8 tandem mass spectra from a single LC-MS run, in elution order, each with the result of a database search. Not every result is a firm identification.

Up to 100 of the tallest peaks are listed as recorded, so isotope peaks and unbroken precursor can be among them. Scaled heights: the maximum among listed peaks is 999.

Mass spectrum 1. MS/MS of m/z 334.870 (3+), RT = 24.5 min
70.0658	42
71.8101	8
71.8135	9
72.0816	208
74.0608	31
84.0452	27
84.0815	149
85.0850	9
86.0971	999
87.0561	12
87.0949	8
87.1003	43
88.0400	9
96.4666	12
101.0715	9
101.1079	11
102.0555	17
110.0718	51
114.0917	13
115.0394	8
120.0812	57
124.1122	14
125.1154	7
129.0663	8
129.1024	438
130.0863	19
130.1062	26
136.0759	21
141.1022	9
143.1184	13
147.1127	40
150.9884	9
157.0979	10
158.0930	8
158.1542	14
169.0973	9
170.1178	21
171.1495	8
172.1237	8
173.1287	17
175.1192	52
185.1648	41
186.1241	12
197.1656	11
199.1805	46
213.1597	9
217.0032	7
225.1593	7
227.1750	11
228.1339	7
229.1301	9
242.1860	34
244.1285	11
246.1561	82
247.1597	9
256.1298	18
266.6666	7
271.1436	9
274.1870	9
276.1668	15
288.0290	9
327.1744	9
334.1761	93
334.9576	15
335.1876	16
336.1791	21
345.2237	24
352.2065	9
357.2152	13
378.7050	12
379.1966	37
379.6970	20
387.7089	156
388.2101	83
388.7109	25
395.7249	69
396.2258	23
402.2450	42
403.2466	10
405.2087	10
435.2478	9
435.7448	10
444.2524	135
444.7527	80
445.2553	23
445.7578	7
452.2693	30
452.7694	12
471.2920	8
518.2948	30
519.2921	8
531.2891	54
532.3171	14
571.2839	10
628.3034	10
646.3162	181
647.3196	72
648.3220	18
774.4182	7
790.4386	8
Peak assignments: y1 175.12, y2 246.16, y3 345.22, y4 402.25, y5 531.29, y6 646.32, y7 774.42, y7²⁺ 387.71, y8²⁺ 444.25, b2 227.18, y1-NH3 158.09, y2-NH3 229.13, y6-H2O 628.30, y7-H2O²⁺ 378.71, y7-NH3²⁺ 379.20, y8-H2O²⁺ 435.25, a2 199.18, int GV-CO 129.10, int GV 157.10, int GVA 228.13, int LK 242.19, int KD 244.13, int LKD 357.22, imm. V 72.08, imm. E-H2O 84.05, imm. K-NH3 84.08, imm. L/I 86.10, imm. D 88.04, imm. K 101.11, imm. E 102.06, imm. K-NH3 iso1 85.09, imm. L/I iso1 87.10, int GV-CO iso1 130.11, y2 iso1 247.16, y7-NH3²⁺ iso1 379.70, y7²⁺ iso1 388.21, y7²⁺ iso2 388.71, y4 iso1 403.25, y8²⁺ iso1 444.75, y8²⁺ iso2 445.26, y8²⁺ iso3 445.76, y6 iso1 647.32, y6 iso2 648.32
Matches:
1. ILKDEGVAR with an M+2 precursor, 0.90
PTMs: none
Calculated mass: 999.5713 Da
Residues the ladder does not order: none

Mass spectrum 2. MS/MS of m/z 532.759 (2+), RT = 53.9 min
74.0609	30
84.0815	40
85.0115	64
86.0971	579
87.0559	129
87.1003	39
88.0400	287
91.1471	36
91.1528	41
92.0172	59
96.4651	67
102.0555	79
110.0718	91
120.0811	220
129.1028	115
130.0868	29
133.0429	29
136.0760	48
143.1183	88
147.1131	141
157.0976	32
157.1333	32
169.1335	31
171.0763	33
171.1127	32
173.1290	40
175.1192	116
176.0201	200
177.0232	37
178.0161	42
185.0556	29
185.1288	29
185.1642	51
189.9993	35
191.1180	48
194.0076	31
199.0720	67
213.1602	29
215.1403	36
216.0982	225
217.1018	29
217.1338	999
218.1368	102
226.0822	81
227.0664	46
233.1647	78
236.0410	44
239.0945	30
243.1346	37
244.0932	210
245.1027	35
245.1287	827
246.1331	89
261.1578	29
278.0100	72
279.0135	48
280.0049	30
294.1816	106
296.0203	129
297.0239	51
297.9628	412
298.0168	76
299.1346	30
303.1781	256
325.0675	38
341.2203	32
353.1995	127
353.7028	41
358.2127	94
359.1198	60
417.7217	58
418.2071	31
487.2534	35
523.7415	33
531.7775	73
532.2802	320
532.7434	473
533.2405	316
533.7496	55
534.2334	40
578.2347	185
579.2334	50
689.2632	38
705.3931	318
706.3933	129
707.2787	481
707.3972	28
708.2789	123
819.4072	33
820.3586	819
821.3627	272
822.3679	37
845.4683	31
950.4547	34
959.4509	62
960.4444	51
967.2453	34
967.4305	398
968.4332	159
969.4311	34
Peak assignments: y1 147.11, y2 294.18, y6 705.39, y6²⁺ 353.20, b2 244.09, b3 359.12, y1-H2O 129.10, y1-NH3 130.09, b2-H2O 226.08, b2-NH3 227.07, a1 87.06, a2 216.10, prec-NH3²⁺ 523.74, int PNS 299.13, imm. K-NH3 84.08, imm. L/I 86.10, imm. D 88.04, imm. E 102.06, imm. F 120.08, imm. L/I iso1 87.10, a2 iso1 217.10, y6²⁺ iso1 353.70, y6 iso1 706.39, y6 iso2 707.40
Matches:
1. NEDPNSIFK with an M+1 precursor, 0.95
PTMs: none
Calculated mass: 1062.4982 Da
Residues the ladder does not order: N1-E2, P4-I7

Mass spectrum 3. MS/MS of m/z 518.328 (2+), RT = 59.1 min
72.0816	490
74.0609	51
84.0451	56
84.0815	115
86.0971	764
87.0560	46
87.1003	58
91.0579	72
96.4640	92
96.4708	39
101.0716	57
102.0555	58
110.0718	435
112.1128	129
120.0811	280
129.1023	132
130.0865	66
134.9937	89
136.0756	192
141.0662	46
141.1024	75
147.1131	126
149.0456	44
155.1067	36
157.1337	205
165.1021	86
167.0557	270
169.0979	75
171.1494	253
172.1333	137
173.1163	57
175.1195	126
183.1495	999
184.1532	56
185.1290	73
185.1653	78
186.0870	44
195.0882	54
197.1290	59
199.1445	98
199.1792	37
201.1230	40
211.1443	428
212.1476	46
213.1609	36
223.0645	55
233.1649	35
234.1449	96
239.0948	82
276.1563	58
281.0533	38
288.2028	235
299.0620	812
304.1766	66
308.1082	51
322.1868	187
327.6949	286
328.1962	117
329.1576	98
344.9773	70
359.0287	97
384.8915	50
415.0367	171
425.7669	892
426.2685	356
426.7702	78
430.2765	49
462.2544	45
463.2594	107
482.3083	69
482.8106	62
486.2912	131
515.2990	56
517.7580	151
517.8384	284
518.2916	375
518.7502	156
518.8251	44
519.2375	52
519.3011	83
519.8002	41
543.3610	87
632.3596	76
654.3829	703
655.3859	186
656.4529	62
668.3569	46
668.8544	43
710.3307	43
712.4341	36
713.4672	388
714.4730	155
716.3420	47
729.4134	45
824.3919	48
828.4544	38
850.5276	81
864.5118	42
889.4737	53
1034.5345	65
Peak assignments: y1 175.12, y4 430.28, y5 543.36, y6 656.45, y7 713.47, y8 850.53, y8²⁺ 425.77, y9²⁺ 482.31, b2 185.13, b3 322.19, b3-H2O 304.18, a2 157.13, imm. V 72.08, imm. L/I 86.10, imm. H 110.07, imm. L/I iso1 87.10, y8²⁺ iso1 426.27, y8²⁺ iso2 426.77, y9²⁺ iso1 482.81, y7 iso1 714.47
Matches:
1. ALHGLIVGVR with an M+1 precursor, 0.99
PTMs: none
Calculated mass: 1033.6396 Da
Residues the ladder does not order: V7-V9

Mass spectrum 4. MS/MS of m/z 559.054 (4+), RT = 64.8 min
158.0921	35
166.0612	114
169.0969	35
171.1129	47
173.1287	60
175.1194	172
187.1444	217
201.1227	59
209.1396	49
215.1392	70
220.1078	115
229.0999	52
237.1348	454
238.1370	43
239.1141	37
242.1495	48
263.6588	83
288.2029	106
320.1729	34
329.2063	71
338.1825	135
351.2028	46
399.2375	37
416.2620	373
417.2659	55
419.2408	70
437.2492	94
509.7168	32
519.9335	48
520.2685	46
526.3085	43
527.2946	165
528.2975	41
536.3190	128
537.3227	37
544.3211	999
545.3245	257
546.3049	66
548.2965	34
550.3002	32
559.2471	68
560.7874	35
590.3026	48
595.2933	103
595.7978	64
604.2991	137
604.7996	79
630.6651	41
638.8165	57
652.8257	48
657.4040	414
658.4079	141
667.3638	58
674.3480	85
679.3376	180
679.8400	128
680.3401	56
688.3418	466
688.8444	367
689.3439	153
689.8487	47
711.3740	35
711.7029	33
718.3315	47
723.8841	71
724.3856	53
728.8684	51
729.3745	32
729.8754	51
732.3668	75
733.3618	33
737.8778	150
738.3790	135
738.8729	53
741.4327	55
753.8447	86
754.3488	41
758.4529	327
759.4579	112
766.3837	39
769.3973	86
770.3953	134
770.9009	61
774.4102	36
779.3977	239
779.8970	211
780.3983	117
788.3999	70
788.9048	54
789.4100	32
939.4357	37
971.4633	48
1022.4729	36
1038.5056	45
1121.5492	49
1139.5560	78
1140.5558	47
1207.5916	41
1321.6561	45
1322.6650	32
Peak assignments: y1 175.12, y2 288.20, y3 416.26, y4 544.32, y5 657.40, y5²⁺ 329.21, y6 758.45, b2 237.13, b3 338.18, b4 437.25, b5 536.32, b6 667.36, b10²⁺ 560.79, b11 1207.59, b11²⁺ 604.30, b12²⁺ 652.83, b13²⁺ 688.34, b14²⁺ 737.88, b15²⁺ 788.40, y1-NH3 158.09, y3-NH3 399.24, y4-H2O 526.31, y4-NH3 527.29, y6-NH3 741.43, b3-H2O 320.17, b4-H2O 419.24, b11-H2O²⁺ 595.29, b13-H2O²⁺ 679.34, b14-H2O²⁺ 728.87, b15-H2O²⁺ 779.40, a2 209.14, int PA 169.10, int AV 171.11, int TV-CO 173.13, int TL-CO 187.14, int TV 201.12, int TL 215.14, int HT 239.11, int LQ 242.15, b2 iso1 238.14, y3 iso1 417.27, y4-NH3 iso1 528.30, b5 iso1 537.32, y4 iso1 545.32, b11-H2O²⁺ iso1 595.80, b11²⁺ iso1 604.80, y5 iso1 658.41, b13-H2O²⁺ iso1 679.84, b13-H2O²⁺ iso2 680.34, b13²⁺ iso1 688.84, b13²⁺ iso2 689.34, b13²⁺ iso3 689.85, b14-H2O²⁺ iso1 729.37, b14-H2O²⁺ iso2 729.88, b14²⁺ iso1 738.38, y6 iso1 759.46, b15-H2O²⁺ iso1 779.90, b15-H2O²⁺ iso2 780.40, b15²⁺ iso1 788.90, b15²⁺ iso2 789.41
Matches:
1. VHTVVMSTQHSPAVTLQQLR with an M+1 precursor, 0.99
PTMs: none
Calculated mass: 2231.1845 Da
Residues the ladder does not order: V1-H2, S7-H10

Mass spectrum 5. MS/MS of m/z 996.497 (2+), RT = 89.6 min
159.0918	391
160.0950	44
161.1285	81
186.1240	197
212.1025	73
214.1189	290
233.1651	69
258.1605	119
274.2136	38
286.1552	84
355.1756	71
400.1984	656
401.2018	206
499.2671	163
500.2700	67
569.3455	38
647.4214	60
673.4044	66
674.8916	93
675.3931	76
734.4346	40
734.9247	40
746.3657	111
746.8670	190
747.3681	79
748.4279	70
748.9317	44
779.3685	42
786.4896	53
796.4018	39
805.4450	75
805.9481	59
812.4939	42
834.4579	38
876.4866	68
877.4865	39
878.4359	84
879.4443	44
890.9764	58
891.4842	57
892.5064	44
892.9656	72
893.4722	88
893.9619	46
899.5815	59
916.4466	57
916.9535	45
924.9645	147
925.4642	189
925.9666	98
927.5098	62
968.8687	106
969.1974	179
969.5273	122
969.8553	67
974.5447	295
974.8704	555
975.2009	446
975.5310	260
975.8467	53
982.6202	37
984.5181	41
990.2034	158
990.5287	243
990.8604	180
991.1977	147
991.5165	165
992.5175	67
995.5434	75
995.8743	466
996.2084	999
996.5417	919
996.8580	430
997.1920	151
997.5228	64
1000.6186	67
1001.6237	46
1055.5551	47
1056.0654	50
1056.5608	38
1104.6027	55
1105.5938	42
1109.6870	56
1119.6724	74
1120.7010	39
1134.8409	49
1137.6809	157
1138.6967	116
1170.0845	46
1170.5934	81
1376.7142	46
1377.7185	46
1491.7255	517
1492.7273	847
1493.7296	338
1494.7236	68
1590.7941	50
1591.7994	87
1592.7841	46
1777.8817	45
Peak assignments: y13 1491.73, y13²⁺ 746.37, y14 1590.79, b2 214.12, b3 400.20, b4 499.27, a2 186.12, imm. W 159.09, imm. W iso1 160.10, b3 iso1 401.20, b4 iso1 500.27, y13²⁺ iso1 746.87, y13²⁺ iso2 747.37, y13 iso1 1492.73, y13 iso2 1493.73, y13 iso3 1494.72, y14 iso1 1591.80
Matches:
1. NVWVPDEEEGYLEGLIK with an M+2 precursor, 0.50

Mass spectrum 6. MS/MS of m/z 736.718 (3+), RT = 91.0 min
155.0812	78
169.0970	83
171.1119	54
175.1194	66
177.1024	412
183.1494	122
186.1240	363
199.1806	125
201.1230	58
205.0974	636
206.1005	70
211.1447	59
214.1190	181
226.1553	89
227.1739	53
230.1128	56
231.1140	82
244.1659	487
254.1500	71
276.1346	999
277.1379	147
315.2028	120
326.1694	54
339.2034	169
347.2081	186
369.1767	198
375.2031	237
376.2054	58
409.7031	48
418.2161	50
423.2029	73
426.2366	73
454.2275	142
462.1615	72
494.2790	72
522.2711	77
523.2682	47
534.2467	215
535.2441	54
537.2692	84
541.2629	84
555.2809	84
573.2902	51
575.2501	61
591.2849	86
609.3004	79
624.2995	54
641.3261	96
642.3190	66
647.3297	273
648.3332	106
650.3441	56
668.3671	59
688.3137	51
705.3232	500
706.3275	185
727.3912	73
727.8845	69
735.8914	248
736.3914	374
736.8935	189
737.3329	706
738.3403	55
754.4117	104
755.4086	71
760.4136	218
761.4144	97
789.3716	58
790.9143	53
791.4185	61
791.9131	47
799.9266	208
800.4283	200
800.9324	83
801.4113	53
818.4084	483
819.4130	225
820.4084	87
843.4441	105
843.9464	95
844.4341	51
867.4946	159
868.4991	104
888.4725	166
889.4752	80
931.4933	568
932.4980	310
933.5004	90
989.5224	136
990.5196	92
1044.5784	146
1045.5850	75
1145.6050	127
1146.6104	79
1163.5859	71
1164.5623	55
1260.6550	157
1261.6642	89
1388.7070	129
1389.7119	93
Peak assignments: y2 244.17, y3 315.20, y5 591.28, y6 705.32, y7 818.41, y7²⁺ 409.70, y8 931.49, y9 1044.58, y11 1260.66, y12 1388.71, y14²⁺ 799.93, y15²⁺ 843.44, b2 205.10, b3 276.13, b4 375.20, b5 522.27, b6 609.30, b11 1163.59, y2-H2O 226.16, y4-H2O 426.24, y6-CH4SO 641.33, y7-CH4SO 754.41, y8-CH4SO 867.49, y14-H2O²⁺ 790.91, y14-NH3²⁺ 791.42, a2 177.10, a4 347.21, a5 494.28, prec³⁺ 736.39, int AP 169.10, int AV 171.11, int PI-CO 183.15, int IL-CO 199.18, int PI 211.14, int IL 227.17, int PIQ 339.20, int PIQD 454.23, int PIQDT 555.28, b2 iso1 206.10, b3 iso1 277.14, b4 iso1 376.21, y6 iso1 706.33, y7-CH4SO iso1 755.41, y14-NH3²⁺ iso1 791.91, y14²⁺ iso1 800.43, y14²⁺ iso2 800.93, y7 iso1 819.41, y15²⁺ iso1 843.95, y8-CH4SO iso1 868.50, y8 iso1 932.50, y8 iso2 933.50, y9 iso1 1045.59, y11 iso1 1261.66, y12 iso1 1389.71
Matches:
1. GFAVFSPIQDTILINM[Oxidation]EAPK with an M+1 precursor, 0.99
PTMs: oxidation on M16
Calculated mass: 2206.1344 Da
Residues the ladder does not order: G1-F2, P7-I8, D10-T11, M16-E17, P19-K20

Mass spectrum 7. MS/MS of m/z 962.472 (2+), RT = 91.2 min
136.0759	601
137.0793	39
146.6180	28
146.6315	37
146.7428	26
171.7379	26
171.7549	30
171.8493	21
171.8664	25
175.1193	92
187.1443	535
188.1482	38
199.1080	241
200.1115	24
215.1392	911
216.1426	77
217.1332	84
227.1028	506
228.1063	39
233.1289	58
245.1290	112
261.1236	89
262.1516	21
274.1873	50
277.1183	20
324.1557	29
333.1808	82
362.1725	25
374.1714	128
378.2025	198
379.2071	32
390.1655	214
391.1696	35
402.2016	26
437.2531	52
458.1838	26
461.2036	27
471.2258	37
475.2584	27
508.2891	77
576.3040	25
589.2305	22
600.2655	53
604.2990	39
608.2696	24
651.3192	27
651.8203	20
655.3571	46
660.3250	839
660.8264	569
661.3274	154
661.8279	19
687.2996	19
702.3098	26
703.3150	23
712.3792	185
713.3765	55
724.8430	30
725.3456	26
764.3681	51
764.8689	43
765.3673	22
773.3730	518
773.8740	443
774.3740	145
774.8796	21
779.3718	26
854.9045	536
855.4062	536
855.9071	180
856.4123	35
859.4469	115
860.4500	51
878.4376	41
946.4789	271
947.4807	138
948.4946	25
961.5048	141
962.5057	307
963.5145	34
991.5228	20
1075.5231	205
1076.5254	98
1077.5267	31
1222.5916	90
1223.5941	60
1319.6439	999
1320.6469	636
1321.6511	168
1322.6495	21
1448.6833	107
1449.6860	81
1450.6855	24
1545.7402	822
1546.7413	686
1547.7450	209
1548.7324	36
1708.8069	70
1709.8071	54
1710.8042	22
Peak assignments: y1 175.12, y2 274.19, y3 437.25, y4 508.29, y5 655.36, y6 712.38, y7 859.45, y8 946.48, y9 1075.52, y10 1222.59, y11 1319.64, y11²⁺ 660.33, y12 1448.68, y12²⁺ 724.84, y13 1545.74, y13²⁺ 773.37, y14 1708.81, y14²⁺ 854.90, b2 215.14, b3 378.20, b4 475.26, b5 604.30, y11-H2O²⁺ 651.32, y13-H2O²⁺ 764.37, a2 187.14, a5 576.30, int PE-CO 199.11, int PF-CO 217.13, int PE 227.10, int YP-CO 233.13, int PF 245.13, int YP 261.12, int FE 277.12, int PEP 324.16, int EPF 374.17, int YPE 390.17, int PFES 461.20, int PEPF 471.23, int PEPFE 600.27, int PFESF 608.27, int PEPFES 687.30, imm. Y 136.08, imm. Y iso1 137.08, a2 iso1 188.15, int PE-CO iso1 200.11, b2 iso1 216.14, int PE iso1 228.11, b3 iso1 379.21, int YPE iso1 391.17, y11-H2O²⁺ iso1 651.82, y11²⁺ iso1 660.83, y11²⁺ iso2 661.33, y11²⁺ iso3 661.83, y6 iso1 713.38, y12²⁺ iso1 725.35, y13-H2O²⁺ iso1 764.87, y13-H2O²⁺ iso2 765.37, y13²⁺ iso1 773.87, y13²⁺ iso2 774.37, y13²⁺ iso3 774.88, y14²⁺ iso1 855.41, y14²⁺ iso2 855.91, y14²⁺ iso3 856.41, y7 iso1 860.45, y8 iso1 947.48, y9 iso1 1076.53, y9 iso2 1077.53, y10 iso1 1223.59, y11 iso1 1320.65, y11 iso2 1321.65, y11 iso3 1322.65, y12 iso1 1449.69, y12 iso2 1450.69, y13 iso1 1546.74, y13 iso2 1547.75, y14 iso1 1709.81, y14 iso2 1710.80
Matches:
1. TLYPEPFESFGFAYVR with an M+1 precursor, 0.99
PTMs: none
Calculated mass: 1921.9251 Da
Residues the ladder does not order: T1-L2

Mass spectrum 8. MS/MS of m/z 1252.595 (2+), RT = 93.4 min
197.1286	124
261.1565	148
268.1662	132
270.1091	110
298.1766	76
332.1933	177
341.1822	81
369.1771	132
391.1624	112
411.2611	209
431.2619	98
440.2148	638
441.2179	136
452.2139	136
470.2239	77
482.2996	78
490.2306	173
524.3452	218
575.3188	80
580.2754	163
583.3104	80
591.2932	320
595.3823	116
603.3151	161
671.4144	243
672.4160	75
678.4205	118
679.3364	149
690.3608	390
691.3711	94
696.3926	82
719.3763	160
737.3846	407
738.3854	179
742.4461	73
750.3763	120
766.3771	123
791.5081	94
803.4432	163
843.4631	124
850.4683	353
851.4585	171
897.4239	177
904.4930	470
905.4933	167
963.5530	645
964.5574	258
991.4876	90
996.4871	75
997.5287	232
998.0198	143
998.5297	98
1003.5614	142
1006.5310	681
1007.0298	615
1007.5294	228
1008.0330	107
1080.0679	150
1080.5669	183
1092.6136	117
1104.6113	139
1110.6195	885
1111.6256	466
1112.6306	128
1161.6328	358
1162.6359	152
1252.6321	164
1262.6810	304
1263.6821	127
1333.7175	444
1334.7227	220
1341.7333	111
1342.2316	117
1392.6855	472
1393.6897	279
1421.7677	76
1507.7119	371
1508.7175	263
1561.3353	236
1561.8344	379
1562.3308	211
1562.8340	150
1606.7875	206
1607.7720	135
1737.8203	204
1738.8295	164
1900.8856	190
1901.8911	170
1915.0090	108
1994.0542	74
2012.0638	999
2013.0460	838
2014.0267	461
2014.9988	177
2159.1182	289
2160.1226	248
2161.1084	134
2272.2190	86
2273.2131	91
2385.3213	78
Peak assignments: y11 1392.69, y12 1507.71, y13 1606.79, y14 1737.82, y15 1900.89, b4 391.16, b5 490.23, b6 603.32, b7 766.38, b8 897.42, b9 996.49, a6 575.32, a7 738.39, y11 iso1 1393.69, y12 iso1 1508.72, y14 iso1 1738.83, y15 iso1 1901.89
Matches:
1. GGFEVLYMVDPIDEYC[Carbamidomethyl]VQQLK with an M+1 precursor, 0.90
PTMs: carbamidomethylation on C16
Calculated mass: 2502.1811 Da
Residues the ladder does not order: G1-E4, P11-K21

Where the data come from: Organisms in this study: Caenorhabditis briggsae and Pristionchus pacificus. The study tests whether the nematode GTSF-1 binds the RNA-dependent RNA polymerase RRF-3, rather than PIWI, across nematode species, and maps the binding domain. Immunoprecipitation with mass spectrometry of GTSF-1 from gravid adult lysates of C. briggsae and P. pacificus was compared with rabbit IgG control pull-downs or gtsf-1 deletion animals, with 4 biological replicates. Gravid adult lysate immunoprecipitation; short SDS-PAGE run, in-gel trypsin digestion, StageTip desalting; nano-LC C18 94 min gradient on Q Exactive Plus, top 10 data-dependent acquisition, label-free quantification with MaxQuant. Sample conditions: material: whole animals (gravid adults); genotype: wild type; treatment: IgG control (rabbit IgG); time: adult; extract: immunoprecipitation. The digesting enzyme was trypsin. Acquired on Q Exactive Plus with HCD.